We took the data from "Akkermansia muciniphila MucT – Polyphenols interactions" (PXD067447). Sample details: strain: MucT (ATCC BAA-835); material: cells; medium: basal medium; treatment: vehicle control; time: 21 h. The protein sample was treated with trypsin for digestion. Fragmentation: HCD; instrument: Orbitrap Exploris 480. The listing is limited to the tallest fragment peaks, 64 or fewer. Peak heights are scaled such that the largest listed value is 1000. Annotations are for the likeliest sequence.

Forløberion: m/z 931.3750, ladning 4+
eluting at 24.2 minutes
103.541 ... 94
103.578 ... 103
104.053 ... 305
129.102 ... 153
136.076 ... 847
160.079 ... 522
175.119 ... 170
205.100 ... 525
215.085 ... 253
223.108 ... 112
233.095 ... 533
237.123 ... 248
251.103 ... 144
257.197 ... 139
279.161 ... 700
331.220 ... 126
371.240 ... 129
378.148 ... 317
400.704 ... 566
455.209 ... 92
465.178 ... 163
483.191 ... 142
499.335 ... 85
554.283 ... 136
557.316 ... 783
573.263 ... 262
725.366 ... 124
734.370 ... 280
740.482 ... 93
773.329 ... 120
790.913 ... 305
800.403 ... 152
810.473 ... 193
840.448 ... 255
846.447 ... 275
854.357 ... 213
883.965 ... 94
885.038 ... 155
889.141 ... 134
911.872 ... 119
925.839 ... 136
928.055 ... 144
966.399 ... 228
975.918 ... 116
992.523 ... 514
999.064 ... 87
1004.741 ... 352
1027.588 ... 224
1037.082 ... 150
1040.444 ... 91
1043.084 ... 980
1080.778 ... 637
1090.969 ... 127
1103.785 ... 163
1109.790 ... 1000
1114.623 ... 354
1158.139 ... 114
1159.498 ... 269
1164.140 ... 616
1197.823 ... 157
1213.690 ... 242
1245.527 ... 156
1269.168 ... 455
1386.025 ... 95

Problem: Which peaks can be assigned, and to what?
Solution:
- y1 +R, 175.12
- y2 +R, 331.22
- y4 +PE, 557.32
- y4^2, 279.16
- y7 +GAD, 800.40
- y7^2, 400.70
- y10^2 +ETD, 573.26
- y15^2, 854.36
- y16^2 +D, 911.87
- y17^2 +K, 975.92
- y18^2 +E, 1040.44
- y19^2 +T, 1090.97
- y20^2 +H, 1159.50
- y20^3, 773.33
- y22^2 +GD, 1245.53
- y23^3 +Y, 885.04
- y24^3 +E, 928.06
- y25^3 +D, 966.40
- y26^3 +D, 1004.74
- y27^3 +D, 1043.08
- y28^3 +L, 1080.78
- y29^3 +S, 1109.79
- y30^3 +Y, 1164.14
- y31^3 +T, 1197.82
- b2 +MT, 233.10
- b4 +YS, 483.19
- y6-H2O, 725.37
- b2-H2O, 215.09
- b3-H2O, 378.15
- b4-H2O, 465.18
- a2, 205.10
- int(YS-CO), 223.11
- int(YS), 251.10
- imm. M, 104.05
- imm. Y, 136.08

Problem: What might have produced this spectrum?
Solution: MTYSLDDDEYGDHTEKDMNMADETDGADPERR
Estimated confidence: 99%

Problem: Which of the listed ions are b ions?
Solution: b2 and b4.

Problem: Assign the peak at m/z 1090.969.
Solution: m/z 1090.969, ion y19^2, the last 19 residues (TEKDMNMADETDGADPERR), charge 2+.

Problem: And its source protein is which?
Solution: RNA polymerase, sigma-24 subunit, ECF subfamily (Amuc_0459, B2UNI5), residues 99 to 130.

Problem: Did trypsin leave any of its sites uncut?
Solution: The sequence shows 2: after K16 and R31.